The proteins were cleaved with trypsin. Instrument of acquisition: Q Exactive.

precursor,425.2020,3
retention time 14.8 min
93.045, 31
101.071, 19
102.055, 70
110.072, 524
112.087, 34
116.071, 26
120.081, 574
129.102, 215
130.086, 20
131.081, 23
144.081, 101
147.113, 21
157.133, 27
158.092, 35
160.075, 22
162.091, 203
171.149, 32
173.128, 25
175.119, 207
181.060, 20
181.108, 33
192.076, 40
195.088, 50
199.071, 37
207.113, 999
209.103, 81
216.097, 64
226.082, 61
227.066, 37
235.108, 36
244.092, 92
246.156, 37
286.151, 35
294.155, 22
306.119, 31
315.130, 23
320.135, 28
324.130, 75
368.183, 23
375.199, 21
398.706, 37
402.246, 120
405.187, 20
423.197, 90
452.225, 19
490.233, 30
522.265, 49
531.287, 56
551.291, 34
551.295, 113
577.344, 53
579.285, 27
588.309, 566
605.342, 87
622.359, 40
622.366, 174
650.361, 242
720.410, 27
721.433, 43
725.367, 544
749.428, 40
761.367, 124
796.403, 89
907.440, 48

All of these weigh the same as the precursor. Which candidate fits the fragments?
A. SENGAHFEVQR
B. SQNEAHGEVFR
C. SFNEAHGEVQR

C
Matched b and y ions: 3 for A, 2 for B and 8 for C.

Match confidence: 99%
Assignments: a2 (207.113) | imm(F) (120.081) | y5 (588.309) | y6 (725.367) | imm(H) (110.072) | y1 (175.119) | y3 (402.246) | int(NE) (244.092) | int(HGEV) (423.197) | y7 (796.403) | int(AH) (209.103) | int(HGE) (324.130) | imm(E) (102.055) | int(NE-CO) (216.097) | int(NE-H2O) (226.082) | y4 (531.287) | int(HG) (195.088) | y8-H2O (907.440) | y7^2 (398.706) | b2 (235.108) | y2-NH3 (286.151) | y1-NH3 (158.092) | imm(R-NH3) (112.087) | int(AH-CO) (181.108) | int(HGE-H2O) (306.119) | int(NEA) (315.130) | imm(Q) (101.071)